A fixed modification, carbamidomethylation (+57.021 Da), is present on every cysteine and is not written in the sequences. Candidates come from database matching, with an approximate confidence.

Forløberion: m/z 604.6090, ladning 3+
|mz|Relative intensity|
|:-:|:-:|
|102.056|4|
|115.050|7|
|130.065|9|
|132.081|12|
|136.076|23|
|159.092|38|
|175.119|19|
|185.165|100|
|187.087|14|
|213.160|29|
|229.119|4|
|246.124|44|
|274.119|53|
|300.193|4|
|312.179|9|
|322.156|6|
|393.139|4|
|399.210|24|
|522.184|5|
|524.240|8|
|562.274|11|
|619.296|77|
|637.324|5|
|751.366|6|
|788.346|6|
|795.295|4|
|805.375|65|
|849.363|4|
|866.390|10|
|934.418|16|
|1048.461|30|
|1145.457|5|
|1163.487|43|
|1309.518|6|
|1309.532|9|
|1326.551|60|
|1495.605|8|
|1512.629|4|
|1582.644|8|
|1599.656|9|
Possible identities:
1. IVSWYDNEWGYSHR (confidence 99%)
Elemental formula: C84H110N22O24
Monoisotopic mass: 1810.8063 Da
Precursor mass error: -0.6 ppm
Intensity explained: 87%
Bond coverage: 12 of 13
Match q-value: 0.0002
Protein's organism: Trypanosoma brucei
Neutral mass: 1810.805 Da
Peak labels: 185.165 [a2], 619.296 [y5], 805.375 [y6], 1326.551 [y10], 274.119 [internal-SW], 246.124 [internal-SW-CO], 1163.487 [y9], 159.092 [imm W], 1048.461 [y8], 213.160 [b2], 399.210 [y3], 136.076 [imm Y], 175.119 [y1], 934.418 [y7], 562.274 [y4], 1599.656 [y12], 312.179 [y2], 1495.605 [y11-NH3], 1582.644 [y12-NH3], 1309.518 [y10-NH3], 788.346 [y6-NH3], 522.184 [internal-YDNE], 393.139 [internal-YDN], 102.056 [imm E], 1512.629 [y11], 300.193 [b3]

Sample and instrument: The sample originates from Trypanosoma brucei. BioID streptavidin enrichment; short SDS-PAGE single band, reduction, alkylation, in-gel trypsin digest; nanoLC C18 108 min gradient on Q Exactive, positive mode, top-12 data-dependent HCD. The peptides result from digestion with trypsin. Instrument = Q Exactive. Fragment peaks have been charge-reduced to 1+ wherever their charge could be determined.